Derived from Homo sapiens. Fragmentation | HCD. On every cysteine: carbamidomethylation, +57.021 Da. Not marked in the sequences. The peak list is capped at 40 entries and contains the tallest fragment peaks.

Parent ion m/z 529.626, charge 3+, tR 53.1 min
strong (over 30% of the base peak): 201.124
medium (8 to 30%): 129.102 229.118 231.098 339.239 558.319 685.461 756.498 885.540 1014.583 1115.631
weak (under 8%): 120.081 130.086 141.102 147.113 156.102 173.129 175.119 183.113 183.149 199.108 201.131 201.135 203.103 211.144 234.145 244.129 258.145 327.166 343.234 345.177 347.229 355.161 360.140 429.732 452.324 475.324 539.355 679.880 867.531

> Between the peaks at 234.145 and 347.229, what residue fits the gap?
That is a gap of 113.084, so it matches leucine or isoleucine (L/I) (residue mass 113.084).

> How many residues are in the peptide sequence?
Residue count: 15.

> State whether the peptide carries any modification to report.
No, none.

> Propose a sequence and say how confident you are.
DLSGVTEEAPLKLSK - near certain

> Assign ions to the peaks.
147.11 [y1], 234.15 [y2], 347.23 [y3], 475.32 [y4], 685.46 [y6], 343.23 [y6^2], 756.50 [y7], 885.54 [y8], 1014.58 [y9], 1115.63 [y10], 558.32 [y10^2], 679.88 [y13^2], 229.12 [b2], 129.10 [y1-H2O], 130.09 [y1-NH3], 867.53 [y8-H2O], 355.16 [b4-H2O], 201.12 [a2], 183.15 [int PL-CO], 203.10 [int TE-CO], 211.14 [int PL], 231.10 [int TE], 244.13 [int SGV], 258.15 [int LSG], 339.24 [int PLK], 345.18 [int SGVT], 360.14 [int TEE], 452.32 [int PLKL], 539.36 [int PLKLS]

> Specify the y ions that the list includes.
y1, y2, y3, y4, y6, y7, y8, y9, y10 and y13.

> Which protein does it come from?
Alpha-1-antitrypsin (SERPINA1, P01009), residues 341 to 355.